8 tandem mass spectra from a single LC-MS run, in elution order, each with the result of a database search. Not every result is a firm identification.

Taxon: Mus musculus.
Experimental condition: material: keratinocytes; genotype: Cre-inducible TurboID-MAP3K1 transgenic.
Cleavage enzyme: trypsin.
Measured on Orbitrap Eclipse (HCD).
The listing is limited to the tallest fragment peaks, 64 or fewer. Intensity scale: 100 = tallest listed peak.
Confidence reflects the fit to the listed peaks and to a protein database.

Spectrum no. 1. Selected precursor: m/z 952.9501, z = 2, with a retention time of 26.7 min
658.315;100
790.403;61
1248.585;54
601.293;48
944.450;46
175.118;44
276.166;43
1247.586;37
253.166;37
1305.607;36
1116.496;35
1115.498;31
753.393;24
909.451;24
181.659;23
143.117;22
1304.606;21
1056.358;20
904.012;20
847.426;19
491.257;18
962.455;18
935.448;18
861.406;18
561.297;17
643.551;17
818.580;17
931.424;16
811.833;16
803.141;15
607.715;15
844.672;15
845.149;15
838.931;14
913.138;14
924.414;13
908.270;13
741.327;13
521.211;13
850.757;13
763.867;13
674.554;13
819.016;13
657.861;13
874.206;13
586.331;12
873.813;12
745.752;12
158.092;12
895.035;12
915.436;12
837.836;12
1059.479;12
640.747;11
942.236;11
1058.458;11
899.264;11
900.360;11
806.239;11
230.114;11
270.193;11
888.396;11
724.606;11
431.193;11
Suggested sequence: LRSEDGVE[+57.0215]GDLGETQSR
Confidence in the match: 0.30
Fragment ions: 158.092 = y1-NH3, 175.118 = y1, 253.166 = b2-NH3, 270.193 = b2, 491.257 = y4, 601.293 = b5, 658.315 = b6, 790.403 = y7, 888.396 = y8-NH3, 962.455 = y9, 1115.498 = b10, 1116.496 = b10 isotope, 1247.586 = y11, 1248.585 = y11 isotope, 1304.606 = y12

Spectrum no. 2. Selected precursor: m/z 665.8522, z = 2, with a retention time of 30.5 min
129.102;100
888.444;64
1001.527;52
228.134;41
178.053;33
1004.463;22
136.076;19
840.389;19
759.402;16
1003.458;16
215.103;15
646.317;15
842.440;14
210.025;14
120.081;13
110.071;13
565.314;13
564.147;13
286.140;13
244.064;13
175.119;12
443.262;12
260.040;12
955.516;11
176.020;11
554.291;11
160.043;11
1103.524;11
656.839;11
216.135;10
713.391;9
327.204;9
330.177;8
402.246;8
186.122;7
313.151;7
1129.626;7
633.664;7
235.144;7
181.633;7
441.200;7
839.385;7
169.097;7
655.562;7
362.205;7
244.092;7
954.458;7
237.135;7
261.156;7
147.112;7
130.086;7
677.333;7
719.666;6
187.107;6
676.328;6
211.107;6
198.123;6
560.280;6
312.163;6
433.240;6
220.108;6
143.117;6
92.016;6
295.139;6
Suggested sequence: NSKIEIS[+27.9949]ELNR
Confidence in the match: 0.85
Formula: C55H95N17O21; Organism: Homo sapiens
Fragment ions: 175.119 = y1, 312.163 = b3-H2O, 313.151 = b3-NH3, 330.177 = b3, 402.246 = y3, 443.262 = b4, 554.291 = b5-H2O, 565.314 = y9^2+, 646.317 = y5, 759.402 = y6, 888.444 = y7, 1001.527 = y8, 1129.626 = y9

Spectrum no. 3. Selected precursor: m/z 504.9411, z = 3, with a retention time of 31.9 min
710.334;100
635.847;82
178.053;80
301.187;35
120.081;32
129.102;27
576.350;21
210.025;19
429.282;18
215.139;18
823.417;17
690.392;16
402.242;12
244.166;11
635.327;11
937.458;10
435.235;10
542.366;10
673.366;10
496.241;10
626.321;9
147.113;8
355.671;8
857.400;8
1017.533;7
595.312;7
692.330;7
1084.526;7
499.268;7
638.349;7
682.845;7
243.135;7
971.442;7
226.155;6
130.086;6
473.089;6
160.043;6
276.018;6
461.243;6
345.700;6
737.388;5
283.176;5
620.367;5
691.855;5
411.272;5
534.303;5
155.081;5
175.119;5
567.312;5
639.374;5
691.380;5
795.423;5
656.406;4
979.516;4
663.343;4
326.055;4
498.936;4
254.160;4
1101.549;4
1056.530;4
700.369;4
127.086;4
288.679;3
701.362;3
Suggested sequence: IS[+27.9949]M[+15.9949]PDVGLNLKGPK
Confidence in the match: 0.50
Close rivals: [+27.9949]-ISM[+15.9949]PDVGLNLKGPK - 0.35
Organism: Mus musculus
Fragment ions for the first candidate: 129.102 = y1-H2O, 130.086 = y1-NH3, 147.113 = y1, 226.155 = y2-H2O, 244.166 = y2, 283.176 = y3-H2O, 301.187 = y3, 411.272 = y4-H2O, 429.282 = y4, 498.936 = parent-H2O^3+, 499.268 = parent-NH3^3+, 542.366 = y5, 626.321 = b12-H2O^2+, 635.327 = b12^2+, 639.374 = y6-NH3, 656.406 = y6, 691.855 = y13-NH3^2+, 700.369 = y13^2+, 857.400 = b8, 971.442 = b9, 1084.526 = b10

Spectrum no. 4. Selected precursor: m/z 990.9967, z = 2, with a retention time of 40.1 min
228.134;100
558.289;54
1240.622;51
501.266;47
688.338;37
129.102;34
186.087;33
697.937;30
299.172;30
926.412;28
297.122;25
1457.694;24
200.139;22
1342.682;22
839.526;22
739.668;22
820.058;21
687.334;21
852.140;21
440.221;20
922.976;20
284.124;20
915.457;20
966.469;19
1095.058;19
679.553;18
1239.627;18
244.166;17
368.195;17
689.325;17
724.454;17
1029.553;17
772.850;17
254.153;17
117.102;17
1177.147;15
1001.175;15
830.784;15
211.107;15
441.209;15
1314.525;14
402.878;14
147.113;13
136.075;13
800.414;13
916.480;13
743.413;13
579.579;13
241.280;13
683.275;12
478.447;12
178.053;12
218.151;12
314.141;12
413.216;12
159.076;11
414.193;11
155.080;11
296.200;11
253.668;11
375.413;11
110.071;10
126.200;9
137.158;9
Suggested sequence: VQANLDTPDINIEGPE[+57.0215]AK
Confidence in the match: 0.70
Fragment ions: 129.102 = y1-H2O, 147.113 = y1, 200.139 = a2, 211.107 = b2-NH3, 218.151 = y2, 228.134 = b2, 284.124 = internal EGP, 299.172 = b3, 413.216 = b4, 501.266 = y4, 558.289 = y5, 687.334 = y6, 800.414 = y7, 1239.627 = y11

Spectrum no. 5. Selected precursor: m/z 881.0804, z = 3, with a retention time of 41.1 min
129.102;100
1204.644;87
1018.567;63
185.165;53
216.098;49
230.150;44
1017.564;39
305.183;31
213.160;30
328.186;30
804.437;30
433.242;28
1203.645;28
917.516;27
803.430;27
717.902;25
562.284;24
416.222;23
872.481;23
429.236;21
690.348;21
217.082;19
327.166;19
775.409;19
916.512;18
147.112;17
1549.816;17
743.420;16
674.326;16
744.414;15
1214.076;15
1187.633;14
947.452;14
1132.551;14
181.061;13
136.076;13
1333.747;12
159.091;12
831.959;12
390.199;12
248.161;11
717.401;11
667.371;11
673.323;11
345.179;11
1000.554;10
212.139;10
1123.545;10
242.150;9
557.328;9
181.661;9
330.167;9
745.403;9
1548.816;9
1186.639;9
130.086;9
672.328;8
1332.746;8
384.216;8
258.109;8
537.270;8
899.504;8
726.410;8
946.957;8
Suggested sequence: SQYEQLAEQNRKDAE[+57.0215]AWFNEK
Confidence in the match: 0.10
Close rivals: SQYEQLAEQNRKD[+57.0215]AEAWFNEK - 0.10; SQYEQLAE[+57.0215]QNRKDAEAWFNEK - 0.10; SQYEQLAEQNRK[+57.0215]DAEAWFNEK - 0.05
Fragment ions for the first candidate: 129.102 = y1-H2O, 130.086 = y1-NH3, 136.076 = immonium Y, 147.112 = y1, 159.091 = immonium W, 216.098 = b2, 390.199 = y3, 537.270 = y4, 674.326 = b11^2+, 946.957 = y15^2+, 947.452 = y15^2+ isotope, 1123.545 = y18-NH3^2+

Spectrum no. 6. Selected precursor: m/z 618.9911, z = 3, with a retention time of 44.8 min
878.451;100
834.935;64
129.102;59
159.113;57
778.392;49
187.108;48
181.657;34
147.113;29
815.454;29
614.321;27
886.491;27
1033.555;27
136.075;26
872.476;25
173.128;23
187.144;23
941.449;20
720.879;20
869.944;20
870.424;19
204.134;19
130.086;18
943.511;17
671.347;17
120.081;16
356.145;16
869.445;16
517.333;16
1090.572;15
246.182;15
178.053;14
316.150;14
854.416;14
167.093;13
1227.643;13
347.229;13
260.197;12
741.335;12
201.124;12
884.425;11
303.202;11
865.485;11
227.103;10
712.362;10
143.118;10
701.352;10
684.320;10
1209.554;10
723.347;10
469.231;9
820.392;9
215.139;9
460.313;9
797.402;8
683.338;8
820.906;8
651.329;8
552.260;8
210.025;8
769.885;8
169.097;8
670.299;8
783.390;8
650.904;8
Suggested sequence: VSLDVNH[+57.0215]FAPEELTVK
Confidence in the match: 0.45
Close rivals: VSLDVNHFAPE[+57.0215]ELTVK - 0.15; VSLDVNHFAPEE[+57.0215]LTVK - 0.15
Fragment ions for the first candidate: 120.081 = immonium F, 129.102 = y1-H2O, 130.086 = y1-NH3, 147.113 = y1, 159.113 = a2, 169.097 = b2-H2O, 173.128 = internal SL-CO, 187.108 = b2, 187.144 = internal LT-CO, 201.124 = internal SL, 215.139 = internal LT, 227.103 = internal PE, 246.182 = y2, 316.150 = internal SLD, 347.229 = y3, 356.145 = internal PEE, 460.313 = y4, 469.231 = internal PEEL, 614.321 = y10^2+, 671.347 = y11^2+, 712.362 = y12-NH3^2+, 720.879 = y12^2+, 769.885 = y13-NH3^2+, 778.392 = y13^2+, 815.454 = y7, 834.935 = y14^2+, 869.944 = y15-NH3^2+, 878.451 = y15^2+, 886.491 = y8, 1033.555 = y9, 1227.643 = y10

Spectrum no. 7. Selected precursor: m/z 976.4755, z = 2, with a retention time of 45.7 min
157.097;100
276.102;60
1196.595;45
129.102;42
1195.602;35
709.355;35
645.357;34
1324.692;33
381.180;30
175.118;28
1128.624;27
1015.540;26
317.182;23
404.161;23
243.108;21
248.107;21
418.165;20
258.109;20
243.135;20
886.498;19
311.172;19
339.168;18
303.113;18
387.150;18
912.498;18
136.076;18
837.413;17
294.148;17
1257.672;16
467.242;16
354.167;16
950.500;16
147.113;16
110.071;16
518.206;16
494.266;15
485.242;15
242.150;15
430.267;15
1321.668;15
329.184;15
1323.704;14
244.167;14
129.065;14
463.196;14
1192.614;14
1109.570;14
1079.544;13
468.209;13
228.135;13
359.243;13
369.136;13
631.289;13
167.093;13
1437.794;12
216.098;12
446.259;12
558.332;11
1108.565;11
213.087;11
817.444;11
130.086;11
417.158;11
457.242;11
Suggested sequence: [+43.0058]-TMQNLEIELQSQLSM[+15.9949]K
Confidence in the match: 0.85
Formula: C80H138N22O30S2
Fragment ions: 129.102 = y1-H2O, 130.086 = y1-NH3, 147.113 = y1, 248.107 = a2, 276.102 = b2, 294.148 = y2, 311.172 = internal LQS-H2O, 317.182 = y3-CH4SO, 329.184 = internal LQS, 381.180 = y3, 404.161 = b3, 430.267 = y4-CH4SO, 457.242 = internal LQSQ, 467.242 = y8-NH3^2+, 494.266 = y4, 518.206 = b4, 631.289 = b5, 645.357 = y6-CH4SO, 709.355 = y6, 837.413 = y7, 886.498 = y8-CH4SO, 950.500 = y8, 1015.540 = y9-CH4SO, 1079.544 = y9, 1128.624 = y10-CH4SO, 1192.614 = y10, 1257.672 = y11-CH4SO, 1321.668 = y11

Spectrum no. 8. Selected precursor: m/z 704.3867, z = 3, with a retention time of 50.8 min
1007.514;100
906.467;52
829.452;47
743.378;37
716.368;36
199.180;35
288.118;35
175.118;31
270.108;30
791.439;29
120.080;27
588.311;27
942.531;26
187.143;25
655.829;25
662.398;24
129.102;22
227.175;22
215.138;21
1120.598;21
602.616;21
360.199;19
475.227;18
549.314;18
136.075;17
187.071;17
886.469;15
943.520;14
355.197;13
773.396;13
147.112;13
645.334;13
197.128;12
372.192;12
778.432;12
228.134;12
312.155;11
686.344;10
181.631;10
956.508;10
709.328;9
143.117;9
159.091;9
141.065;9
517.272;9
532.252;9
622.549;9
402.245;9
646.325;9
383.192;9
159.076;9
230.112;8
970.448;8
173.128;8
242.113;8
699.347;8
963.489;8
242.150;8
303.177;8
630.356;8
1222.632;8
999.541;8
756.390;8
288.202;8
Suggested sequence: ILTATVD[+57.0215]NANVLLQIDNAR
Confidence in the match: 0.60
Fragment ions: 175.118 = y1, 199.180 = a2, 227.175 = b2, 360.199 = y3, 475.227 = y4, 588.311 = y5, 699.347 = y6-NH3, 716.368 = y6, 829.452 = y7, 942.531 = y8, 956.508 = b9, 999.541 = y18^2+